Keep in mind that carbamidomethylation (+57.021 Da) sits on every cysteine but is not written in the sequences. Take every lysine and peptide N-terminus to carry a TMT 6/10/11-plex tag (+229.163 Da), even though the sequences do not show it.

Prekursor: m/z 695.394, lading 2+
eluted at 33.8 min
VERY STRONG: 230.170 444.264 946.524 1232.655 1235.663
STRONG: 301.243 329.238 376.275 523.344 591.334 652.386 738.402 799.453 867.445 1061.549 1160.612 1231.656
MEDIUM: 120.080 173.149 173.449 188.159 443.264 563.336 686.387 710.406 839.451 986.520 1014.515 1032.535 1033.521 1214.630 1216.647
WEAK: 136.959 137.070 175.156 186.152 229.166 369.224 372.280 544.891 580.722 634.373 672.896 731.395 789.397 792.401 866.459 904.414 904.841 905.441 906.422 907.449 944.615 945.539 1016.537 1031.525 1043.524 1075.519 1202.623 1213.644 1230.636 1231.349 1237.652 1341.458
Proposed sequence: VDFFEFK, 0.99
PTMs: only the fixed ones
Molecular formula: C63[13C]8H102N10[15N]2O16
Explained intensity: 63%
Matched peaks: 120.08 -> F immonium, 230.17 -> tag ion, 301.24 -> a1, 329.24 -> b1, 376.28 -> y1, 444.26 -> b2, 523.34 -> y2, 563.34 -> a3, 591.33 -> b3, 634.37 -> y3-18, 652.39 -> y3, 686.39 -> prec-18^2, 710.41 -> a4, 738.40 -> b4, 799.45 -> y4, 839.45 -> a5, 867.45 -> b5, 946.52 -> y5, 986.52 -> a6, 1014.52 -> b6, 1061.55 -> y6

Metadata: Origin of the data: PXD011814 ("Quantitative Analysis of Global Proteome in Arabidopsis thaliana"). The sample is from Arabidopsis thaliana. The sample: material: seedling. The proteins had been digested by trypsin. Instrument = Q Exactive; fragmentation = HCD.